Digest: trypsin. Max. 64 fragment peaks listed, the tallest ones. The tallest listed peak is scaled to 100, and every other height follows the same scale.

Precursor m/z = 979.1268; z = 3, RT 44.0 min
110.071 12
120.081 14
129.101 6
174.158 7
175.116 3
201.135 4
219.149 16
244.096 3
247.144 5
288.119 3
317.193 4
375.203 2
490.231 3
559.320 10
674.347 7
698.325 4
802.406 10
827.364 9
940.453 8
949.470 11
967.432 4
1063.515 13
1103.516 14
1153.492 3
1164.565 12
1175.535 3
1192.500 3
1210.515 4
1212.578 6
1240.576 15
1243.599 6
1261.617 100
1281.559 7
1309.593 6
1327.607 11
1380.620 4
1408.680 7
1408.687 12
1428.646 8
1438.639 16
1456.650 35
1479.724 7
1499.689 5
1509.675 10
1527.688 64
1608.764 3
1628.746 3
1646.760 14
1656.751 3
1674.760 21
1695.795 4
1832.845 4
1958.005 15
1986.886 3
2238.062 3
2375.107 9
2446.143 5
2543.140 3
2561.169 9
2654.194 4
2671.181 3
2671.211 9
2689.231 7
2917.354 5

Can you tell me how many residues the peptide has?
Number of residues: 25.

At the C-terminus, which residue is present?
Arginine (R)

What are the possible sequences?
{"FVQDAHELYHSEAFPTNFQDLEAAR": "99%"}

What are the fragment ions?
1261.617	y11+
1527.688	b13+
1456.650	b12+
1674.760	b14+
1438.639	b12-H2O+
219.149	a2+
1240.576	b10+
1646.760	a14+
1103.516	b9+
120.081	F immonium
1063.515	y9+
1164.565	y10+
110.071	H immonium
1408.687	y12+
949.470	y8+
1327.607	b11+
802.406	y7+
559.320	y5+
1509.675	b13-H2O+
2671.211	y23-H2O+
2375.107	y20+
2561.169	y22+
827.364	b7+
1428.646	a12+
940.453	b8+
2689.231	y23+
1479.724	y13+
674.347	y6+
1243.599	y11-H2O+
1212.578	a10+
1309.593	b11-H2O+
2446.143	y21+
1499.689	a13+
247.144	b2+
317.193	y3+
698.325	b6+
1695.795	y15+
1832.845	y16+
1656.751	b14-H2O+
490.231	b4+
288.119	SEA internal
2238.062	y19+
1986.886	b17+
2543.140	y22-H2O+
1608.764	y14+
375.203	b3+

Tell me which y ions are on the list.
y3, y5, y6, y7, y8, y9, y10, y11, y12, y13, y14, y15, y16, y19, y20, y21, y22 and y23.

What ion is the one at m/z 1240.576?
m/z 1240.576 is labelled b10+, which refers to the first 10 residues (FVQDAHELYH), charge 1+.

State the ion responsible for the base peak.
The identity of the m/z 1261.617 peak is y11+: the last 11 residues (PTNFQDLEAAR), charge 1+.

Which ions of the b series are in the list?
b2, b3, b4, b6, b7, b8, b9, b10, b11, b12, b13, b14 and b17.